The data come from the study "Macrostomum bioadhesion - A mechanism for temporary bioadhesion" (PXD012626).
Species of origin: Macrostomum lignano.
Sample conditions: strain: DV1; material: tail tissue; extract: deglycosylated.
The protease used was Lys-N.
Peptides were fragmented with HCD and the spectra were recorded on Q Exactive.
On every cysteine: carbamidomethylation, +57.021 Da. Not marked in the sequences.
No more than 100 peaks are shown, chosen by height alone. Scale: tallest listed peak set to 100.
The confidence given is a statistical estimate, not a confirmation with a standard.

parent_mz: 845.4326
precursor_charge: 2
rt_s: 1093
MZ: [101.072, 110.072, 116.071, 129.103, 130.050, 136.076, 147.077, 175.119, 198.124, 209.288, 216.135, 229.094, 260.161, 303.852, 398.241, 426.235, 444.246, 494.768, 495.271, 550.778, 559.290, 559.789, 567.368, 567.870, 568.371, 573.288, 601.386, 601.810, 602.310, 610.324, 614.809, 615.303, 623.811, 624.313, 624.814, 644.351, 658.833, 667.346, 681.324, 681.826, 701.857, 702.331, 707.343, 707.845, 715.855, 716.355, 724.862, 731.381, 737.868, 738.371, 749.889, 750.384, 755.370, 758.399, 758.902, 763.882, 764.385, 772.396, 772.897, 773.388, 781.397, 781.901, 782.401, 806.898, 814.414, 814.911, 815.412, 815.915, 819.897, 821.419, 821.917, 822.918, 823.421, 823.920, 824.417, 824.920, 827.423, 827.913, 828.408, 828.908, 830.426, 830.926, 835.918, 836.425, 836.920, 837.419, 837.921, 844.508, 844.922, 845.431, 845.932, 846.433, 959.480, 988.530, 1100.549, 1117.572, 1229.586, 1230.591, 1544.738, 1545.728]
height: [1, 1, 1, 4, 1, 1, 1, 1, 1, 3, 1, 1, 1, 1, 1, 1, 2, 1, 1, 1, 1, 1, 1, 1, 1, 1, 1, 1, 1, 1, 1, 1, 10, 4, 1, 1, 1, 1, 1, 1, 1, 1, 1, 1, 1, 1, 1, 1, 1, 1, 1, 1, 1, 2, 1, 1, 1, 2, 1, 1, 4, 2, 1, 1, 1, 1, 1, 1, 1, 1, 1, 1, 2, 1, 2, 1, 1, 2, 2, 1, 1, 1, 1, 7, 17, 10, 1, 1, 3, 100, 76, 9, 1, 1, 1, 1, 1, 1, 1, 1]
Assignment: KSLDEETRSRNNLQ
P(correct): 0.99
Alternative assignments: none in contention
Theoretical neutral mass: 1688.8442 Da | Precursor error: +3.8 ppm | Bond coverage: 11 of 13 | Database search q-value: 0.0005 | Order not fixed by the main ion series: K1-S2, T7-R8
Interpreted peaks: [(147.08, "y1+"), (260.16, "y2+"), (644.35, "y5+"), (731.38, "y6+"), (988.53, "y8+"), (494.77, "y8++"), (1117.57, "y9+"), (559.29, "y9++"), (623.81, "y10++"), (681.32, "y11++"), (737.87, "y12++"), (216.14, "b2+"), (444.25, "b4+"), (573.29, "b5+"), (702.33, "b6+"), (959.48, "b8+"), (601.81, "b10++"), (658.83, "b11++"), (715.86, "b12++"), (772.40, "b13++"), (130.05, "y1-NH3+"), (1100.55, "y9-NH3+"), (550.78, "y9-NH3++"), (1229.59, "y10-NH3+"), (614.81, "y10-H2O++"), (615.30, "y10-NH3++"), (1544.74, "y13-NH3+"), (198.12, "b2-H2O+"), (426.24, "b4-H2O+"), (707.34, "b12-NH3++"), (763.88, "b13-NH3++"), (836.43, "parent-H2O++"), (836.92, "parent-NH3++"), (845.43, "parent++"), (229.09, "int. NN"), (101.07, "Imm-Q"), (495.27, "y8++ M+1"), (559.79, "y9++ M+1"), (602.31, "b10++ M+1"), (624.31, "y10++ M+1"), (624.81, "y10++ M+2"), (681.83, "y11++ M+1"), (707.85, "b12-NH3++ M+1"), (716.36, "b12++ M+1"), (738.37, "y12++ M+1"), (764.39, "b13-NH3++ M+1"), (772.90, "b13++ M+1"), (837.42, "parent-NH3++ M+1"), (837.92, "parent-NH3++ M+2"), (845.93, "parent++ M+1"), (846.43, "parent++ M+2"), (1230.59, "y10-NH3+ M+1")]